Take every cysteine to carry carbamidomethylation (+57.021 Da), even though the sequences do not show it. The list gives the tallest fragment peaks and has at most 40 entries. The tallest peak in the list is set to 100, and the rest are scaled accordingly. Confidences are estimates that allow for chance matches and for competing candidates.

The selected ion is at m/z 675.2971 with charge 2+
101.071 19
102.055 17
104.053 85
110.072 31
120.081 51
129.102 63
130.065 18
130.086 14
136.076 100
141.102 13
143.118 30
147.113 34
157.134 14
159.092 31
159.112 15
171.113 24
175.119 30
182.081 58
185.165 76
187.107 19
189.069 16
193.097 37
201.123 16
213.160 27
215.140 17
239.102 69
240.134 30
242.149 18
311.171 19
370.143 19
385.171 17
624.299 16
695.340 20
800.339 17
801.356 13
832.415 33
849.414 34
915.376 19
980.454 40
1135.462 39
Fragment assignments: y1 +Y (182.08); y2 +G (239.10); y3 +M (370.14); b3 +APA (240.13); b4 +A (311.17); b8 (695.34); b10 +PG (849.41); b11 +M (980.45); a2 (141.10); int. PATD (385.17); M immonium (104.05); Y immonium (136.08)
Proposed peptides: {"APAAPATDPGMMGY": 0.99}
Error: +0.4 ppm | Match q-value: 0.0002 | Measured neutral mass: 1348.580 Da

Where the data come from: Proteins were cut into peptides with trypsin.